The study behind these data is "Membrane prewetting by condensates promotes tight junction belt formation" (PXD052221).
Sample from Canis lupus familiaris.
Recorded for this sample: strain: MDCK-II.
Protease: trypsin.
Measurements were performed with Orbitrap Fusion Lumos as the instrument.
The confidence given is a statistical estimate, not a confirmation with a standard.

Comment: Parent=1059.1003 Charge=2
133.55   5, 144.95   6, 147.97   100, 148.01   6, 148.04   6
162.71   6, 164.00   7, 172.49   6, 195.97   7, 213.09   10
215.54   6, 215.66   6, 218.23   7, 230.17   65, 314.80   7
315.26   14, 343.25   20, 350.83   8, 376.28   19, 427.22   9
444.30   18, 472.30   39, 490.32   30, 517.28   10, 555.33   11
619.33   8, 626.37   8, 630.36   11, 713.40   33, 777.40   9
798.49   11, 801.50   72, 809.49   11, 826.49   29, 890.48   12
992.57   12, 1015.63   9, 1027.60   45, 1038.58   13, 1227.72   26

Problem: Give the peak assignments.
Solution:
| m/z | ion |
|---|---|
| 376.28 | y1 |
| 490.32 | y2 |
| 801.50 | y5 |
| 1015.63 | y7 |
| 1227.72 | y9 |
| 343.25 | b1 |
| 472.30 | b2 |
| 619.33 | b3 |
| 777.40 | b5 |
| 890.48 | b6 |
| 555.33 | b3-CH4SO |
| 626.37 | b4-CH4SO |
| 713.40 | b5-CH4SO |
| 826.49 | b6-CH4SO |
| 315.26 | a1 |
| 444.30 | a2 |
| 427.22 | int(PDLT) |
| 230.17 | tag ion |

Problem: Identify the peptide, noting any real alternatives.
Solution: (tmt)-LEM(ox)ASLPDLTPTINK(tmt)
Certainty: high, 99%

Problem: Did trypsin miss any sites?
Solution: No missed sites.